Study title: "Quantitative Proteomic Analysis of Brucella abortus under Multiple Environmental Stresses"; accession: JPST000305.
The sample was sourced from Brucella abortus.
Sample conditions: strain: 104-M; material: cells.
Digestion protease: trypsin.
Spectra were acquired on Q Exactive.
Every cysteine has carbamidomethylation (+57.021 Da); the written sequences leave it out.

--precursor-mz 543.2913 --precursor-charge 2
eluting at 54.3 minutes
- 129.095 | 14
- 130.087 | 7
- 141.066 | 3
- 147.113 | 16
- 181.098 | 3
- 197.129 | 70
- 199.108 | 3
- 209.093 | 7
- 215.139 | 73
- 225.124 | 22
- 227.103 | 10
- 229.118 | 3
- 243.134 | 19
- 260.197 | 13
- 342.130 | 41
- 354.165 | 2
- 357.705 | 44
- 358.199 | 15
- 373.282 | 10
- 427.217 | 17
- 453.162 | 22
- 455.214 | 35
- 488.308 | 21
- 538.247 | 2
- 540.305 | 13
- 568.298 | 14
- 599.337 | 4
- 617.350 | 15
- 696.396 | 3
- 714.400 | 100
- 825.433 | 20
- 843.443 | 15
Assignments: y1 +K 147.113; y2 +L 260.197; y3 +L 373.282; y4 +D 488.308; y5 +E 617.350; y6 +P 714.400; y6++ 357.705; y7 +E 843.443; b2 +EL 243.134; y1-NH3 130.087; y5-H2O 599.337; y6-H2O 696.396; y7-H2O 825.433; b2-H2O 225.124; b3-H2O 354.165; a2 215.139; EP-CO internal 199.108; EP-H2O internal 209.093; EP internal 227.103; DL internal 229.118; PED internal 342.130; PEDL internal 455.214; PEDLL internal 568.298
Putative IDs:
1) ELEPEDLLK - 0.99
Modifications: none
Theoretical neutral mass: 1084.5652 Da
Intensity explained: 76%
Cleavages seen: 7 of 8
Protein match: ATP-dependent Clp protease ATP-binding subunit ClpX (clpX, Q9L7X5)
Protein positions: 288-296
Organism: Brucella abortus